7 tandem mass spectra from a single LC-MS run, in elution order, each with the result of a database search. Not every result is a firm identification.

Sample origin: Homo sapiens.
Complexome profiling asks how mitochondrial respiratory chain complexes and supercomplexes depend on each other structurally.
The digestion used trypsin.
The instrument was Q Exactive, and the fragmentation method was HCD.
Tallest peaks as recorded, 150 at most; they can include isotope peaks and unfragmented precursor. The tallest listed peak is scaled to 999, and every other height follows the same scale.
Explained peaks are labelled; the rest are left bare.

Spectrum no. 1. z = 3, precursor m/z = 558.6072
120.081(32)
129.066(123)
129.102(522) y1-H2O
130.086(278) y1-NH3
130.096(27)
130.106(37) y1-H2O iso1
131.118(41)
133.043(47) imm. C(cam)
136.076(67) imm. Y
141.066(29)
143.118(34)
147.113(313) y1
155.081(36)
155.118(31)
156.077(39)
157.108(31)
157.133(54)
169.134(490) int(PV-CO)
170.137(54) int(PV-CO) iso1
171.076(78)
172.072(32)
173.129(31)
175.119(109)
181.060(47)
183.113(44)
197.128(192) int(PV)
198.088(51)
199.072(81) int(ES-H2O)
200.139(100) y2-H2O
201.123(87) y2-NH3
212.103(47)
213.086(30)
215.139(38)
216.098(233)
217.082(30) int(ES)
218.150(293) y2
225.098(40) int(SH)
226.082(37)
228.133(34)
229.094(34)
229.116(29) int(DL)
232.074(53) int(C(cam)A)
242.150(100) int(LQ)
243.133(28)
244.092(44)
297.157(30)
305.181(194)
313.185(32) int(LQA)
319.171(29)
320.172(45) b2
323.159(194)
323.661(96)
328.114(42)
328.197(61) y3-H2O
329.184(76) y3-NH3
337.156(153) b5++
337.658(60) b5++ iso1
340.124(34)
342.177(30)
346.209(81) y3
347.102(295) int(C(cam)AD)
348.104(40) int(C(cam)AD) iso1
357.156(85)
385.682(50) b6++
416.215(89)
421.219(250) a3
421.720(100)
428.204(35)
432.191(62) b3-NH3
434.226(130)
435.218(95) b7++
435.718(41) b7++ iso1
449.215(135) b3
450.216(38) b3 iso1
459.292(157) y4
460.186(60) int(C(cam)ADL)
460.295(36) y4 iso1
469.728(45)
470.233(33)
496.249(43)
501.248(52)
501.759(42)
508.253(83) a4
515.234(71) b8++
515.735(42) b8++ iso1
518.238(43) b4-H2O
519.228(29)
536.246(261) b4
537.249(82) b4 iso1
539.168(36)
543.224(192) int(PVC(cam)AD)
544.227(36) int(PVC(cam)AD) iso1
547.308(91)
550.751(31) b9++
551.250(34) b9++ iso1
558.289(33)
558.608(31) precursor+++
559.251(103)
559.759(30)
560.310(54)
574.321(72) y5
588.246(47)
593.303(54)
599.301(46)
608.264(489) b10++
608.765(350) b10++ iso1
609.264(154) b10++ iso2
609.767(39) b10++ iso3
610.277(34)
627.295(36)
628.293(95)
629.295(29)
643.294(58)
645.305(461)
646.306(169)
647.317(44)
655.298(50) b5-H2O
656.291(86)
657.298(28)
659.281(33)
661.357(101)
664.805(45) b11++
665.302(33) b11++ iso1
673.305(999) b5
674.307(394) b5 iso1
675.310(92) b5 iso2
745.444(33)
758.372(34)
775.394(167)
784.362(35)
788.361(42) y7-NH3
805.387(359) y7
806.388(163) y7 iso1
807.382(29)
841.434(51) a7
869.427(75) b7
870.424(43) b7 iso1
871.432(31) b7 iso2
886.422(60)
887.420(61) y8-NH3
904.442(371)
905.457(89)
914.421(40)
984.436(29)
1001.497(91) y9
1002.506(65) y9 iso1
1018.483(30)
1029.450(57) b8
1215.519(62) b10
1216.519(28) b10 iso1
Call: RYESHPVC(cam)ADLQAK, 99%

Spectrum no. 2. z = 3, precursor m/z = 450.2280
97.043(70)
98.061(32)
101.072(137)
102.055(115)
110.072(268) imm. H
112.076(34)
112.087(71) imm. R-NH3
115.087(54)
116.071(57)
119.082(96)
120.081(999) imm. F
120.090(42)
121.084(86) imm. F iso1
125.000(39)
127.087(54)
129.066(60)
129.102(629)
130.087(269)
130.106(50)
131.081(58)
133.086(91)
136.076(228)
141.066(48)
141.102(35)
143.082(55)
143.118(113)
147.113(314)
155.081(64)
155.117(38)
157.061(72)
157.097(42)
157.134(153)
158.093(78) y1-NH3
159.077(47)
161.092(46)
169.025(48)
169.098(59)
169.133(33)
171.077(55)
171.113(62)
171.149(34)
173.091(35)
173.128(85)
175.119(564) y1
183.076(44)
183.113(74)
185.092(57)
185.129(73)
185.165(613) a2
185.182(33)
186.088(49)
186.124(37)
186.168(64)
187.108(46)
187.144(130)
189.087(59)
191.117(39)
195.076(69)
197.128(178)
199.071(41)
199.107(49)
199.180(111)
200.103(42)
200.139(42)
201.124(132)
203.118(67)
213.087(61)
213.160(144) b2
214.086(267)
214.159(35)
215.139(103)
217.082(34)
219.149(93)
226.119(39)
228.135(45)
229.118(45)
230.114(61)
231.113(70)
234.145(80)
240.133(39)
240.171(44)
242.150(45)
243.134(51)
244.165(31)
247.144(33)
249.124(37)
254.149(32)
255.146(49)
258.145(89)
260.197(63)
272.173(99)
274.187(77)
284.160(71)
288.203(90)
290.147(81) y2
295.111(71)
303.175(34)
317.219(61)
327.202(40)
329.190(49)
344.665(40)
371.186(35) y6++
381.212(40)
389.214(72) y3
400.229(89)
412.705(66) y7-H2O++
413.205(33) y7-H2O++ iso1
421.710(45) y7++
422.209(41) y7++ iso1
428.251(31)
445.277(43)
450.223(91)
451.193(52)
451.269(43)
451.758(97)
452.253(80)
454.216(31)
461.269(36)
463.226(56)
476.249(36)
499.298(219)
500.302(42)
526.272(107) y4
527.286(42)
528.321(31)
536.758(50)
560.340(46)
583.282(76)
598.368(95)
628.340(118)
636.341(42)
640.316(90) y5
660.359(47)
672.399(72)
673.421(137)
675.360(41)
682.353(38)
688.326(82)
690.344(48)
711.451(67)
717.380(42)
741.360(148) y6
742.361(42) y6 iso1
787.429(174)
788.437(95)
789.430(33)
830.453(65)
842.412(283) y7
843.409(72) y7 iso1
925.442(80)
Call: IVFM(ox)TTNHVDR, 99%

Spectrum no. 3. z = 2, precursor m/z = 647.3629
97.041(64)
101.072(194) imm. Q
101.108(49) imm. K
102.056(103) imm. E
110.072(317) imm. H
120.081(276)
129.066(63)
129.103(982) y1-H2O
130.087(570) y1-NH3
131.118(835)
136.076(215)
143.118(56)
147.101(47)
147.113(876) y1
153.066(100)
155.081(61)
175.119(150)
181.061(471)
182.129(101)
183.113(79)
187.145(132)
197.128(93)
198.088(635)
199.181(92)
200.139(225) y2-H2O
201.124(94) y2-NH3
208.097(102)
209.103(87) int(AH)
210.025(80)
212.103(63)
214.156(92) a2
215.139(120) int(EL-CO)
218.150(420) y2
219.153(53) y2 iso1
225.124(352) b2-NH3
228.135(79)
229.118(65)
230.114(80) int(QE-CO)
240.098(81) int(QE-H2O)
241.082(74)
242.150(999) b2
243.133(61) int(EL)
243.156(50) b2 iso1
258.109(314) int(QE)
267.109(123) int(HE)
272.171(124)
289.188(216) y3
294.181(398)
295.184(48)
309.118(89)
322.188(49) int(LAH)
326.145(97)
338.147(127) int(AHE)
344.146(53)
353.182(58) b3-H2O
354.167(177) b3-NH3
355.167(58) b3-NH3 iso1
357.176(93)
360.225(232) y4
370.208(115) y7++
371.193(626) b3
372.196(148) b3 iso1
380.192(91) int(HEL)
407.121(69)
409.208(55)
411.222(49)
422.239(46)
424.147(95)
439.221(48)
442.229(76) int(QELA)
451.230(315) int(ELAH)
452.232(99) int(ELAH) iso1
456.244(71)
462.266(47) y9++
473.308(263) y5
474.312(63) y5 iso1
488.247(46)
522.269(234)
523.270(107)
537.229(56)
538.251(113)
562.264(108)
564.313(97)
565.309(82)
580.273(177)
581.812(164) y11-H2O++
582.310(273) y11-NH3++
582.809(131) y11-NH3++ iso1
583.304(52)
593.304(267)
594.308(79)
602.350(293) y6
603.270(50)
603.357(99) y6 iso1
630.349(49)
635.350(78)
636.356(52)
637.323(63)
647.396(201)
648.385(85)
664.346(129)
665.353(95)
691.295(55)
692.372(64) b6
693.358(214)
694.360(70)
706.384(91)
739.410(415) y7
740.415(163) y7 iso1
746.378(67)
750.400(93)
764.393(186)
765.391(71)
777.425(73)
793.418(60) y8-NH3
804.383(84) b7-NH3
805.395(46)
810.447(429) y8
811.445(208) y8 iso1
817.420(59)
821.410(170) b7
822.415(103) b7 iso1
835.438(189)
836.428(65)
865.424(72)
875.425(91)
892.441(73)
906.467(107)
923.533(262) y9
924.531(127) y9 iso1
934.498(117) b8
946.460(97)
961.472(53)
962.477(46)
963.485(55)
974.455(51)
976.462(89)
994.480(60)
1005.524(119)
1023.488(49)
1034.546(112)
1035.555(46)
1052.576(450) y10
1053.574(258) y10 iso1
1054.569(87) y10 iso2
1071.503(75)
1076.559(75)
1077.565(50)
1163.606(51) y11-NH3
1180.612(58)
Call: IQELAHELAAAK, 99%

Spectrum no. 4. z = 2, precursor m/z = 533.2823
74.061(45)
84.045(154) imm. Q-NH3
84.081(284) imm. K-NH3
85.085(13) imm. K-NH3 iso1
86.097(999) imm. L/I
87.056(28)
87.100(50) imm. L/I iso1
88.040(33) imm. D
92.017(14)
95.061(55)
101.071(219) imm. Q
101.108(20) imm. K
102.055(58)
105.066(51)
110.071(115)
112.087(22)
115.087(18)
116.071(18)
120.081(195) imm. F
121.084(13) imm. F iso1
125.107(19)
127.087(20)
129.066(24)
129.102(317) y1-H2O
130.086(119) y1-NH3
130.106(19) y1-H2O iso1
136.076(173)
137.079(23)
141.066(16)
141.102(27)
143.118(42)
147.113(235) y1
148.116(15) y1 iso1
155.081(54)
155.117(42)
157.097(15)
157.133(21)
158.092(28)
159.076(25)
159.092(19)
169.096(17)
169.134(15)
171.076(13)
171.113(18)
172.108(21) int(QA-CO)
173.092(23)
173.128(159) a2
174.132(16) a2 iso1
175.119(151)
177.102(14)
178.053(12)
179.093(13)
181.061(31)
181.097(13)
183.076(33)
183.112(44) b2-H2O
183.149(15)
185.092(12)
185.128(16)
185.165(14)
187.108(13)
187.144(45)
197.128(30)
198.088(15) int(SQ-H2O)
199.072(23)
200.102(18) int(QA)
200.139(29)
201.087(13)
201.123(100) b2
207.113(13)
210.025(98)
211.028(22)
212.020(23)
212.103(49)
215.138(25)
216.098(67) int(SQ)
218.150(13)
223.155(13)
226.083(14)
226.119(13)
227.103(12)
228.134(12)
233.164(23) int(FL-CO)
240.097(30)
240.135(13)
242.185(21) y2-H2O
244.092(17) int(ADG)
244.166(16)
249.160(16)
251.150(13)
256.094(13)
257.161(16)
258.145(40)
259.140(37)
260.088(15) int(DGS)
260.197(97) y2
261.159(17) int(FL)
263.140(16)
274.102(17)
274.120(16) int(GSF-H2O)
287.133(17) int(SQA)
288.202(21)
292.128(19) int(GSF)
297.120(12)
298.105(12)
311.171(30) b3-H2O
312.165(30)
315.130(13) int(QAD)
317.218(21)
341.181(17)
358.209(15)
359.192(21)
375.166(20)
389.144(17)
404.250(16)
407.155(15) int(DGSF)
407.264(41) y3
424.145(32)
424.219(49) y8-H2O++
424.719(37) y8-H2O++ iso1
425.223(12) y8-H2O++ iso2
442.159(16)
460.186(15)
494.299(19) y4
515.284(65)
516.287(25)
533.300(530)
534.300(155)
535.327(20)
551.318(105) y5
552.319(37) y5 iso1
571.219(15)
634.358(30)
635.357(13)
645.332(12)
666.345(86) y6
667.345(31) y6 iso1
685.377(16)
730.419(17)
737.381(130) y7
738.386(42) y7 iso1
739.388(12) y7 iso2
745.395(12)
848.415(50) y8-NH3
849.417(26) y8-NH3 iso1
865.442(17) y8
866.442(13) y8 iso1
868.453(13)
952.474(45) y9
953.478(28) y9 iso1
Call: LSQADGSFLK, 99%

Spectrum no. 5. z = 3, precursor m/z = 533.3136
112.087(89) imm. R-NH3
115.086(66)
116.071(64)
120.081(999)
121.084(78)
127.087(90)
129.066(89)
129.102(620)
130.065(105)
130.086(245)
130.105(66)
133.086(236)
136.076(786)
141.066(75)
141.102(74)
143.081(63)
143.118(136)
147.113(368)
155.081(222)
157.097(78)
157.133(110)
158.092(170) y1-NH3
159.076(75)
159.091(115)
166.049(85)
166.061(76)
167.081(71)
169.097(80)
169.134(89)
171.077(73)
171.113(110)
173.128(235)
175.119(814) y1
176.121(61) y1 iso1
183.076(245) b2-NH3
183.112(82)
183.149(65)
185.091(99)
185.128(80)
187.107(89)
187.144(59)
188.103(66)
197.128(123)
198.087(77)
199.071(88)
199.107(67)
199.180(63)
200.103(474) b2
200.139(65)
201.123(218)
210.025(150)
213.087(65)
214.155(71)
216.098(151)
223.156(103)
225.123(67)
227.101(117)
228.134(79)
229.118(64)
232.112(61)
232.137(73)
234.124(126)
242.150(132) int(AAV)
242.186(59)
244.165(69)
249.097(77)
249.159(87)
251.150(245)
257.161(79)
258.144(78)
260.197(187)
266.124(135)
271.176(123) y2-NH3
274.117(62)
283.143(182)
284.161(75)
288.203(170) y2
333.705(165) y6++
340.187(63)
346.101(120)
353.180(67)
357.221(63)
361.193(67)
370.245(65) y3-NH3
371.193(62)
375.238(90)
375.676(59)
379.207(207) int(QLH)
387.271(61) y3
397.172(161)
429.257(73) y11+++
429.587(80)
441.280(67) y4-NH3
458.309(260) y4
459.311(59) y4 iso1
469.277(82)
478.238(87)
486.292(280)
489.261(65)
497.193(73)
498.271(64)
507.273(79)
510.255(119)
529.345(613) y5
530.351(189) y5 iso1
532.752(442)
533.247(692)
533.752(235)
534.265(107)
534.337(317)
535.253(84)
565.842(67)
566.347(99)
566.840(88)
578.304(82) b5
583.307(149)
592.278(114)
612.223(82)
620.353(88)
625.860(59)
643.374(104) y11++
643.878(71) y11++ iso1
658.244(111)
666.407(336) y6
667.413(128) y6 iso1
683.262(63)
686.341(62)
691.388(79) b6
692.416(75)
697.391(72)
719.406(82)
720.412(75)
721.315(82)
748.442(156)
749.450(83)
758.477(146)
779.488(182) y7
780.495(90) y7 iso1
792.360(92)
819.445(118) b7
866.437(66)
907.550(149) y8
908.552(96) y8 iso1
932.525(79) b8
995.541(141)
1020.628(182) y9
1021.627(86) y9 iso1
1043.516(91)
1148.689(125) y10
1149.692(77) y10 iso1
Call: AQLHQLQLHAAVLR, 99%

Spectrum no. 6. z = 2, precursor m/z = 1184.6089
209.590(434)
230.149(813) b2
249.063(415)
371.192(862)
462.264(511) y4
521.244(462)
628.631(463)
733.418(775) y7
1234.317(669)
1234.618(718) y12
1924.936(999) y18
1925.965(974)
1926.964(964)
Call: TKDVPFFEGLEGSIDTGITVSR, 60%

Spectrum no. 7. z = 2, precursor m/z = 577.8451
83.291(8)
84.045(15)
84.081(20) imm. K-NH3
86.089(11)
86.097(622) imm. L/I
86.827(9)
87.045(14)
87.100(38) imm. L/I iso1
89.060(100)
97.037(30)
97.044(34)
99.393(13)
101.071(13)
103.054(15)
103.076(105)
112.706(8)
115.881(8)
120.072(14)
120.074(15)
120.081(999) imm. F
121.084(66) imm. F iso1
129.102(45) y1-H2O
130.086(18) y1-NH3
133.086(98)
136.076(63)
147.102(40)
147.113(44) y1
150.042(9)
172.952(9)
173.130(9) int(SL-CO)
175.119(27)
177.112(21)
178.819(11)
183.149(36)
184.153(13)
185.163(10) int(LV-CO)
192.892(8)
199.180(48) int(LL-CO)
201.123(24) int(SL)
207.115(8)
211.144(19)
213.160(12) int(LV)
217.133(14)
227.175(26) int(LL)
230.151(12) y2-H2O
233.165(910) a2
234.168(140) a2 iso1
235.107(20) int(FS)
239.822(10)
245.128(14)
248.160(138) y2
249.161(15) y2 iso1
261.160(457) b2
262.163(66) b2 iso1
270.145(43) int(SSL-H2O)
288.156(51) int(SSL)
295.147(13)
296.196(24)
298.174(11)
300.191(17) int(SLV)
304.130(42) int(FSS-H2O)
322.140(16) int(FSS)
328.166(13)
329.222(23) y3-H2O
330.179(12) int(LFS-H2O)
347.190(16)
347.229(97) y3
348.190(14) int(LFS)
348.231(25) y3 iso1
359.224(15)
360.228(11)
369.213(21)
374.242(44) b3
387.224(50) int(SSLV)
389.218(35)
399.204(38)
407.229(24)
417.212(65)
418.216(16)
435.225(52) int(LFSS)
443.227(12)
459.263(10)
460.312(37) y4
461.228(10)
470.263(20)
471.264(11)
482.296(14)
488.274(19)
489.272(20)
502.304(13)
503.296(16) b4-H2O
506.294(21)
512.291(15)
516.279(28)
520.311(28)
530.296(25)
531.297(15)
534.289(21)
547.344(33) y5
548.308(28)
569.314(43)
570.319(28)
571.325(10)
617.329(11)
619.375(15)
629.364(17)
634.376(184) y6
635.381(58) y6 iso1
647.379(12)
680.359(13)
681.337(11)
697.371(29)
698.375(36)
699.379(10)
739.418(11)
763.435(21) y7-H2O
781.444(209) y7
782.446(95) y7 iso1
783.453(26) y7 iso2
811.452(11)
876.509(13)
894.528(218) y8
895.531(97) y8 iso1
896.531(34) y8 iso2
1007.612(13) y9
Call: FLLFSSLVTK, 99%